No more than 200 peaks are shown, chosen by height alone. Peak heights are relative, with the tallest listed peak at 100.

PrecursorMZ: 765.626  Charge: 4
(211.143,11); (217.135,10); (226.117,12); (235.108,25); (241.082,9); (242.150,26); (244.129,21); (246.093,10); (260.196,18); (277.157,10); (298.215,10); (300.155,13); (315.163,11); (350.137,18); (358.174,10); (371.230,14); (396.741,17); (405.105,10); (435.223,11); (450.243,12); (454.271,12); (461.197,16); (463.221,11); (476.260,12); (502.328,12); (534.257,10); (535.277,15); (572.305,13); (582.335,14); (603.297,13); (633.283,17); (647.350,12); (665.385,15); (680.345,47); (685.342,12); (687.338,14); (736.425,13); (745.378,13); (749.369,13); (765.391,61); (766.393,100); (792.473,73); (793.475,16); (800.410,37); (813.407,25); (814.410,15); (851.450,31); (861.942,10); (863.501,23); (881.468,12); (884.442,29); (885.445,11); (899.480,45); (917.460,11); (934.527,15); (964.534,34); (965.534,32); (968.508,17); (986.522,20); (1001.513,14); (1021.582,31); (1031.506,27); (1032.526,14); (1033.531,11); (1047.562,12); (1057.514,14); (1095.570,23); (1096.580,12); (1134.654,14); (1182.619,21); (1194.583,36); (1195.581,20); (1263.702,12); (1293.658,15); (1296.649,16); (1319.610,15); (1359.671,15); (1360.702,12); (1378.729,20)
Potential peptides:
1. GLAFGGSLMRPEATGYGTVYFAQEMLHR (confidence 0.90)
Mods: none
Calculated monoisotopic mass: 3058.4793 Da
Explained intensity: 16%
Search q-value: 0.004
Protein match: Glutamate dehydrogenase (gdhA, Q1LD03)
Protein positions: 212-239
Protein's organism: Cupriavidus metallidurans
Precursor neutral mass: 3058.475 Da
Matched peaks: y5 (685.342); y6 (813.407); y7 (884.442); y8 (1031.506); y9 (1194.583); y10 (1293.658); y27^3+ (1001.513); b3 (242.150); b11-H2O^2+ (535.277); y6 M+1 (814.410); y7 M+1 (885.445); y9 M+1 (1195.581)

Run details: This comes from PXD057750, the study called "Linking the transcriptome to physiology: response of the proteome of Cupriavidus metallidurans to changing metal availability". Biological source: Cupriavidus metallidurans CH34. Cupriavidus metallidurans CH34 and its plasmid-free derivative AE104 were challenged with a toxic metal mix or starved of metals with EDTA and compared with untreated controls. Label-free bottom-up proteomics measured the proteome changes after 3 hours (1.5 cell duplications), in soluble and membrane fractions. Conditions of this sample: medium: Tris-buffered mineral salt medium with sodium gluconate. The peptides come from proteins digested with trypsin. Fragmentation by HCD; spectra measured on Orbitrap Exploris 480.